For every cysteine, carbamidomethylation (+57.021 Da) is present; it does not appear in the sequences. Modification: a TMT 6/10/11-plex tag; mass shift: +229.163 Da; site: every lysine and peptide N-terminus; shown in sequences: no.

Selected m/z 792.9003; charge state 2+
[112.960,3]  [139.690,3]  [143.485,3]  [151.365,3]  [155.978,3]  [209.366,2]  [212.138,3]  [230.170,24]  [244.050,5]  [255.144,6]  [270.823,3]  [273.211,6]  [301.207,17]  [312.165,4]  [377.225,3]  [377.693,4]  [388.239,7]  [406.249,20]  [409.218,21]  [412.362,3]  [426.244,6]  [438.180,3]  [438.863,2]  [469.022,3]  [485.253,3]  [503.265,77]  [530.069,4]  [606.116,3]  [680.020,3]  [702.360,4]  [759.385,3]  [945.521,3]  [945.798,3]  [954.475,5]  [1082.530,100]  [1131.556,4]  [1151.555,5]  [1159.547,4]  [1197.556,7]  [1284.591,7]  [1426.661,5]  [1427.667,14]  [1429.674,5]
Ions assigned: y4 = 426.244 | y11 = 954.475 | y13 +GA = 1082.530 | y14 +D = 1197.556 | y15 +S = 1284.591 | b1 +A = 301.207 | b2 +S = 388.239 | b3 +D = 503.265 | b6 +GAA = 702.360 | b7 +G = 759.385 | b12 = 1159.547 | y2-NH3 = 255.144 | y3-NH3 = 312.165 | y4-NH3 = 409.218 | b3-H2O = 485.253 | a1 = 273.211 | a12 = 1131.556 | cleaved tag = 230.170
Best hit: ASDGAAGAQGGSPGPR 90%
PTMs: only the fixed ones
Elemental formula: C61[13C]4H106N21[15N]O24
Calculated mass: 1583.7855 Da
Precursor error: +0.4 ppm
Intensity explained: 73%
Backbone bonds with an ion: 7 of 15
Source protein: Uncharacterized protein (CHLRE_06g308000v5, A0A2K3DRH4)
Taxon: Chlamydomonas reinhardtii
Precursor neutral mass: 1583.786 Da
Residues whose order the peaks leave open: G4-A5, A8-S12, P13-R16

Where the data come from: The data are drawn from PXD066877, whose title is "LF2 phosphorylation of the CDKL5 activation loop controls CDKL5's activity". Organism: Chlamydomonas reinhardtii. Sample conditions: method: TMT 6-plex, Q Exactive Plus. Enzyme used for proteolysis: trypsin. The fragmentation method was HCD.